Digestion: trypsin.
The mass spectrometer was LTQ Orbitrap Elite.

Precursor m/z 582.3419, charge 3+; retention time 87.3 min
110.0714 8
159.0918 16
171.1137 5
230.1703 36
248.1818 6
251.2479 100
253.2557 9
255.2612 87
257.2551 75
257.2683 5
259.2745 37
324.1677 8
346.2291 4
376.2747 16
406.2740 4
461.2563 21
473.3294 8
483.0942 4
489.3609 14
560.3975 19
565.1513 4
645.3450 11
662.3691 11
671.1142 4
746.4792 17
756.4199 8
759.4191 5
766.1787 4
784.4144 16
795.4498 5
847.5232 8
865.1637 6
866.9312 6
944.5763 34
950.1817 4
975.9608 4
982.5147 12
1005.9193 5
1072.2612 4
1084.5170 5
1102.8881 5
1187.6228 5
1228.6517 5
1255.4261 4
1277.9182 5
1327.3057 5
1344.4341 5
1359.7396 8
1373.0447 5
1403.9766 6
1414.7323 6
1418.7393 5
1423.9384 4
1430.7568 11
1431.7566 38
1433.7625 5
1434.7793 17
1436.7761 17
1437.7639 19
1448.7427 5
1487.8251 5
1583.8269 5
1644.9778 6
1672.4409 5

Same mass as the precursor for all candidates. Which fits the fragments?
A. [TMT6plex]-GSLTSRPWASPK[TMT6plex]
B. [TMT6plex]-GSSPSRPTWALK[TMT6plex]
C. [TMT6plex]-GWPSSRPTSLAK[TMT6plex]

[TMT6plex]-GSSPSRPTWALK[TMT6plex], choice B.

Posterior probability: 0.99
Identified fragments:
  159.0918 imm(W)
  230.1703 tag ion
  346.2291 a2
  376.2747 y1
  461.2563 b3
  489.3609 y2
  560.3975 y3
  645.3450 b5
  746.4792 y4
  784.4144 b6-NH3
  847.5232 y5
  944.5763 y6
  982.5147 b8-NH3